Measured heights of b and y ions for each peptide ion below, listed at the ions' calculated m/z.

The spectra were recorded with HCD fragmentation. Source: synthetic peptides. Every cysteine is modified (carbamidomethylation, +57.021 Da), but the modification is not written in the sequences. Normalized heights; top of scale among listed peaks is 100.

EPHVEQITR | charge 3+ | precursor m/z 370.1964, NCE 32
175.119	33	y1
276.167	100	y2
364.162	2	b3
389.251	32	y3
441.743	2	y7^2
517.309	5	y4
646.352	3	y5
745.420	3	y6

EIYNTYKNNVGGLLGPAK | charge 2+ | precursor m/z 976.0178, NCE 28
147.113	14	y1
243.134	18	b2
315.203	43	y3
372.224	100	y4
406.197	9	b3
485.308	39	y5
520.240	6	b4
584.346	7	y12^2
598.392	4	y6
621.288	24	b5
655.414	11	y7
665.878	10	y13^2
712.435	53	y8
716.401	15	y14^2
773.423	41	y15^2
784.351	10	b6
811.504	14	y9
854.954	98	y16^2
911.497	25	y17^2
912.446	5	b7
925.547	20	y10
1026.489	8	b8
1039.589	66	y11
1140.532	9	b9
1167.684	51	y12
1239.600	12	b10
1296.622	5	b11
1330.748	54	y13
1353.643	5	b12
1431.795	17	y14
1466.727	9	b13
1545.838	15	y15
1579.812	16	b14
1636.833	9	b15
1708.902	6	y16

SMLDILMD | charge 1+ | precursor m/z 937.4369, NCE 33
219.080	50	b2
265.085	10	y2
332.164	20	b3
447.191	100	b4
560.275	35	b5
673.359	9	b6

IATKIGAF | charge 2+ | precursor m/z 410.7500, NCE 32
166.086	56	y1
185.128	43	b2
237.123	16	y2
294.145	9	y3
407.229	30	y4
414.271	56	b4
535.324	30	y5
584.377	4	b6
636.372	90	y6
655.414	5	b7
707.409	100	y7

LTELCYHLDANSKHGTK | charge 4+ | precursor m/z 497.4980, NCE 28
147.113	12	y1
215.139	47	b2
221.624	2	y4^2
248.160	2	y2
305.182	12	y3
329.188	2	y6^2
344.182	6	b3
386.209	3	y7^2
421.728	26	y8^2
442.241	17	y4
457.565	5	y12^3
479.241	6	y9^2
510.909	18	y13^3
535.783	17	y10^2
548.603	44	y14^3
570.336	6	y5
580.611	6	b15^3
591.618	26	y15^3
604.313	40	y11^2
625.300	49	y16^3
657.368	9	y6
685.844	41	y12^2
765.860	79	y13^2
771.411	5	y7
822.402	100	y14^2
842.448	9	y8
886.923	10	y15^2
957.475	11	y9
1070.559	10	y10

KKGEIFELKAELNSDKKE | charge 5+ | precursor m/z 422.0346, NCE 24
129.102	45	b2^2
148.060	20	y1
202.629	10	y3^2
276.155	5	y2
303.658	10	y5^2
387.875	5	y10^3
404.250	10	y3
416.732	20	b7^2
417.222	20	y7^2
425.243	10	b11^3
425.570	100	y11^3
443.261	5	b4
468.584	25	y12^3
481.743	10	y8^2
517.262	45	y9^2
517.607	90	y13^3
519.277	10	y4
529.963	15	b14^3
555.302	5	y14^3
581.309	15	y10^2
606.309	10	y5
637.361	10	b11^2
637.851	15	y11^2
702.372	10	y12^2

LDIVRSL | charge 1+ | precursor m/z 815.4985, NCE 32
219.134	2	y2
229.118	6	b2
342.202	23	b3
375.235	4	y3
441.271	4	b4
474.303	11	y4
587.388	100	y5
597.372	20	b5
684.404	5	b6
702.414	40	y6

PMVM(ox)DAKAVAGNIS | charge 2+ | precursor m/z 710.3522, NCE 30
106.050	6	y1
219.134	33	y2
229.101	100	b2
390.198	6	y4
430.704	9	b8^2
461.235	9	y5
475.204	24	b4
480.238	6	b9^2
515.757	6	b10^2
544.267	33	b11^2
560.304	6	y6
590.231	30	b5
601.289	94	b12^2
657.831	64	b13^2
661.268	36	b6
759.436	6	y8
789.363	24	b7
830.473	12	y9
860.400	27	b8
945.500	15	y10
959.469	39	b9
1030.506	21	b10
1087.527	30	b11
1092.535	24	y11
1191.604	21	y12
1201.570	39	b12

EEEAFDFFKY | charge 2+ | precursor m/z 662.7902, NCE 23
182.081	100	y1
259.092	40	b2
310.176	77	y2
388.135	17	b3
457.245	28	y3
604.313	44	y4
719.340	79	y5
866.408	85	y6
937.445	46	y7
1015.404	12	b8
1066.488	54	y8

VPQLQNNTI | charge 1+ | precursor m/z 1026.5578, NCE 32
197.128	42	b2
325.187	100	b3
438.271	85	b4
566.330	91	b5
680.373	39	b6
794.416	60	b7
927.489	66	y8

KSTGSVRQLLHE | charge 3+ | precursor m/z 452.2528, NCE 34
148.060	19	y1
216.134	3	b2
285.119	91	y2
398.203	10	y3
422.735	5	b8^2
447.761	1	y7^2
479.277	17	b9^2
491.277	2	y8^2
511.287	4	y4
519.788	15	y9^2
535.819	21	b10^2
570.312	33	y10^2
604.349	4	b11^2
613.828	100	y11^2
639.346	1	y5
795.447	3	y6
894.516	2	y7
957.548	1	b9
1038.569	4	y9
1070.632	1	b10